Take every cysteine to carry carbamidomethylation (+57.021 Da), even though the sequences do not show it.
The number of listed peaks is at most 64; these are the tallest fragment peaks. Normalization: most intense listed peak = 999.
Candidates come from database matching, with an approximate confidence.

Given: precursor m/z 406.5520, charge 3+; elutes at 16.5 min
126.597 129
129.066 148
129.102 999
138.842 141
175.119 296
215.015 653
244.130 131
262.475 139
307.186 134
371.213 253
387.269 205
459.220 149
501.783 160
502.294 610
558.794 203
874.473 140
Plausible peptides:
1. TNKDEKDVLR, probability 99%
Elemental formula: C50H88N16O19
Calculated mass: 1216.6412 Da
Error: -5.7 ppm
Matched intensity: 51%
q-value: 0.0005
Protein match: Nucleolar protein 1 (Nop2, G3GUM9)
Measured neutral mass: 1216.634 Da
Order not fixed by the main ion series: E5-K6, V8-L9
Annotation:
mz,ion
175.119,y1
244.130,int KD
307.186,y5-NH3^2+
371.213,y6-H2O^2+
387.269,y3
459.220,b4
501.783,y8^2+
502.294,y4
558.794,y9^2+
874.473,y7

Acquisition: The sample was taken from Cricetulus griseus. Conditions of this sample: strain: CHO-K1 (monoclonal antibody producing); material: cells; medium: SFM-II; treatment: temperature shift to 31 °C. The protein sample was treated with trypsin for digestion. Which instrument and fragmentation? Orbitrap Eclipse and HCD.